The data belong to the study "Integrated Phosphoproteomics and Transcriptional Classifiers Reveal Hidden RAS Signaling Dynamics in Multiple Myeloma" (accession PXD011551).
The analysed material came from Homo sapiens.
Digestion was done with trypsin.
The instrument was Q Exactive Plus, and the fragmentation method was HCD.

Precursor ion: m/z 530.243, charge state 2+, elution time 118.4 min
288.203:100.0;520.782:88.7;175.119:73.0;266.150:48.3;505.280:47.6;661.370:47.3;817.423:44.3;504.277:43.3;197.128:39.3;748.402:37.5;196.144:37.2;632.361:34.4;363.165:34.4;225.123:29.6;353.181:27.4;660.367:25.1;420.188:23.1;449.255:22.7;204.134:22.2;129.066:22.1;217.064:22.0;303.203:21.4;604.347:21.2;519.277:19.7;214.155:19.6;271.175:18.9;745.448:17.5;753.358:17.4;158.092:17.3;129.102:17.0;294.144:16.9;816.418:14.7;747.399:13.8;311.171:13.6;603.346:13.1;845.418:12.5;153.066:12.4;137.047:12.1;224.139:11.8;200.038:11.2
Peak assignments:
204.13 → y2
303.20 → y3
519.28 → y5
632.36 → y6
745.45 → y7
129.10 → y1-H2O
217.06 → b2-H3PO4
Plausible peptides:
#1 S[+79.9663]M[+15.9949]ILTDVGK, 90%
Formula: C41H75N10O18PS
Explained intensity: 13%
Cleavages seen: 5 of 8
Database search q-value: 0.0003
Neutral mass: 1058.471 Da
Residues the ladder does not order: S1-M2, T5-D6, G8-K9